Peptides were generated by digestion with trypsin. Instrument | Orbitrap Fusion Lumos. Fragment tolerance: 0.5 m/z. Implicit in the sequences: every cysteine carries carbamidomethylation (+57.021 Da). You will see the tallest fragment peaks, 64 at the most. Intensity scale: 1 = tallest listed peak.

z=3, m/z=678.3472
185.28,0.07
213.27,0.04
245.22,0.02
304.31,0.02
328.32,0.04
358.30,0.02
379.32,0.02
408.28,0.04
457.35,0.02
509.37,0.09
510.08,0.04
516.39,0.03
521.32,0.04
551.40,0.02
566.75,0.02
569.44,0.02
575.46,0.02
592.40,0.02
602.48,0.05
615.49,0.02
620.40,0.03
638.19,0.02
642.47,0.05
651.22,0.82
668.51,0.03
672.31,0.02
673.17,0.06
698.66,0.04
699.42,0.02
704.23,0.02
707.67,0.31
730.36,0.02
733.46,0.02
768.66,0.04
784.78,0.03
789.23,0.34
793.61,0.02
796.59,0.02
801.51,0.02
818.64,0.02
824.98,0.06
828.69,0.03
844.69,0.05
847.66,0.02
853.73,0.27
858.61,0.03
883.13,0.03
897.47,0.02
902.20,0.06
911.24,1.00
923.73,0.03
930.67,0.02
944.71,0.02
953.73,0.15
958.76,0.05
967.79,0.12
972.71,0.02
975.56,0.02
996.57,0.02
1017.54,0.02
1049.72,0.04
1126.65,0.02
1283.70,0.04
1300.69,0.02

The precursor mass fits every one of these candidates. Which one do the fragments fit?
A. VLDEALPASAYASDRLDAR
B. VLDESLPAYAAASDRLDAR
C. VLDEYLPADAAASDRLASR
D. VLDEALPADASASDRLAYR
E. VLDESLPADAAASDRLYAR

Candidate C.

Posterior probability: 99%
Peaks accounted for: 1017.54 = y10, 1300.69 = y13, 651.22 = y13++, 707.67 = y14++, 789.23 = y15++, 853.73 = y16++, 911.24 = y17++, 967.79 = y18++, 213.27 = b2, 328.32 = b3, 457.35 = b4, 620.40 = b5, 733.46 = b6, 615.49 = b12++, 245.22 = y2-NH3, 858.61 = y8-NH3, 185.28 = a2